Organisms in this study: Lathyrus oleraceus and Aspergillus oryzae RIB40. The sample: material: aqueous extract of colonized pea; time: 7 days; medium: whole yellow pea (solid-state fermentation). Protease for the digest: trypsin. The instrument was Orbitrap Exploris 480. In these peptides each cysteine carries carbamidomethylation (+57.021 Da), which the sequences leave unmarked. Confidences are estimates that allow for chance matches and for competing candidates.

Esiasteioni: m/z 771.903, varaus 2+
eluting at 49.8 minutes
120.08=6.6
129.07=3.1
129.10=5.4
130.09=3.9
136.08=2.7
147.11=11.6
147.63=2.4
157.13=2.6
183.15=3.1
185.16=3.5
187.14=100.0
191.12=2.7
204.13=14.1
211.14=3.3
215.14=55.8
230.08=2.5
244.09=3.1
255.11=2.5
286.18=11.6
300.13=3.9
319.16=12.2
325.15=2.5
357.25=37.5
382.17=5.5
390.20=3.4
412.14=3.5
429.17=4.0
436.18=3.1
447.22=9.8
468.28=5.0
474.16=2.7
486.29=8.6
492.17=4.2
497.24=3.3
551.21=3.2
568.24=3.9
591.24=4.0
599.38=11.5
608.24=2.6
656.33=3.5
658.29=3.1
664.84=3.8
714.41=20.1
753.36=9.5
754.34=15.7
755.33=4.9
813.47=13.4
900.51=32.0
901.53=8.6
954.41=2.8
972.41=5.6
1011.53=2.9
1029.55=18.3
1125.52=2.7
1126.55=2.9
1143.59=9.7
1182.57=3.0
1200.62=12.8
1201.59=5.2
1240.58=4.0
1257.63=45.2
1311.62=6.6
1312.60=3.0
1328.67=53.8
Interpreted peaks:
187.14	a2
215.14	b2
1328.67	y13
1257.63	y12
357.25	y3
900.51	y8
714.41	y6
1029.55	y9
813.47	y7
1200.62	y11
147.11	y1
286.18	b3
599.38	y5
1143.59	y10
486.29	y4
129.10	y1-H2O
468.28	y4-H2O
300.13	int AGGN
130.09	y1-NH3
664.84	y13²⁺
656.33	y13-NH3²⁺
497.24	b6-NH3
211.14	int PI
244.09	int NE
183.15	int PI-CO
129.07	int AG
1011.53	y9-H2O
1126.55	y10-NH3
Peptide: TLAGGNESVDLEPIK
Est. probability: 0.99
Mods: none
Chemical formula: C66H111N17O25
Share of listed intensity explained: 73%
Cleavages seen: 12 of 14
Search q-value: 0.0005
Source protein: DNA, SC111 (AO090701000238, Q2U8Z1)
Residues: 60-74
Protein's organism: Aspergillus oryzae
Peptide ends: one end was not made by the enzyme